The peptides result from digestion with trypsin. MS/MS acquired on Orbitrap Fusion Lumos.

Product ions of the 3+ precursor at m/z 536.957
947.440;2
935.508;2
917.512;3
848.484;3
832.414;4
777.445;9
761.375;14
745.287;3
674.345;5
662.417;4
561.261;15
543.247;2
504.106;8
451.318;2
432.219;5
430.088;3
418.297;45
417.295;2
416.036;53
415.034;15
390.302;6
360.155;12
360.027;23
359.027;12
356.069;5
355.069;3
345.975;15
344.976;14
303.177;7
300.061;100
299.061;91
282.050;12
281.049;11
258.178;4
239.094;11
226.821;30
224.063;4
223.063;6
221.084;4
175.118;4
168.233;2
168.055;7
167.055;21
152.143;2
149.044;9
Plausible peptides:
  [TMTpro]-LPFDASIEEQR (99%)
Chemical formula: C65[13C]7H114N16[15N]2O23
Calculated monoisotopic mass: 1607.8480 Da
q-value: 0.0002
What each peak is:
mz,ion
175.118,y1
303.177,y2
360.155,int(PFD)
390.302,a1
418.297,b1
432.219,y3
543.247,y4-H2O
561.261,y4
662.417,b3
674.345,y5
761.375,y6
777.445,b4
832.414,y7
848.484,b5
935.508,b6
947.440,y8